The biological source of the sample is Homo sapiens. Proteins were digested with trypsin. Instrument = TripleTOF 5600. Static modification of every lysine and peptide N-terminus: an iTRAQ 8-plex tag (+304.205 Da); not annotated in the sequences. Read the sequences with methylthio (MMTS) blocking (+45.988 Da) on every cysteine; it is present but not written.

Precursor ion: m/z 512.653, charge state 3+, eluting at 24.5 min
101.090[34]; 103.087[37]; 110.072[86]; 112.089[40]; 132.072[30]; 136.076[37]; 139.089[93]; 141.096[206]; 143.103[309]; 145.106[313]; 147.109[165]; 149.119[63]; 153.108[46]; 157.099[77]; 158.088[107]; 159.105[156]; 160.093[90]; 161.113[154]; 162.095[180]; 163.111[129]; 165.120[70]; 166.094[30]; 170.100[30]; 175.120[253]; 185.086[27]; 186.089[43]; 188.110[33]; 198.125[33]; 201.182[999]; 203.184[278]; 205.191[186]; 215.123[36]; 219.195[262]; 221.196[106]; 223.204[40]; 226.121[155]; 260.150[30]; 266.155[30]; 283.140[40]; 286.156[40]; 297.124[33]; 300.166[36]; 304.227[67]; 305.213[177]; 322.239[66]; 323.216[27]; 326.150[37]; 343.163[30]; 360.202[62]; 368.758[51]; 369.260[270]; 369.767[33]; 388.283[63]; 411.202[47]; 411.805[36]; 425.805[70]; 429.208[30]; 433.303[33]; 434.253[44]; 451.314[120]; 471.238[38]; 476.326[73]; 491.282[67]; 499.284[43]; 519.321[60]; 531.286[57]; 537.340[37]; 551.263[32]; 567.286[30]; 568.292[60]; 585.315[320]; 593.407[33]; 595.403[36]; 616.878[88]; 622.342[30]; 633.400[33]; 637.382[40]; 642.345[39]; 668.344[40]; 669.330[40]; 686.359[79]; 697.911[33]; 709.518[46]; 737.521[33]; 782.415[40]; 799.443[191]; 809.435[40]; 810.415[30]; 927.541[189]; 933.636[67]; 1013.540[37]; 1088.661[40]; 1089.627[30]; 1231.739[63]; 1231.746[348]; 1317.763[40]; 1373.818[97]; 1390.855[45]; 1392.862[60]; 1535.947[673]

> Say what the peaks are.
y1	175.120
y3	360.202
y5	585.315
y6	686.359
y7	799.443
b1	737.521
b1^2	369.260
b2^2	425.805
b3^2	476.326
y2-NH3	286.156
y4-NH3	471.238
y5-NH3	568.292
y6-H2O	668.344
y6-NH3	669.330
y7-NH3	782.415
b3-H2O	933.636
a1	709.518
p	1535.947
imm R-NH3	112.089
whole tag	305.213

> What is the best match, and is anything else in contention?
KLTPQGQR (almost certain)

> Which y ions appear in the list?
y1, y3, y5, y6 and y7.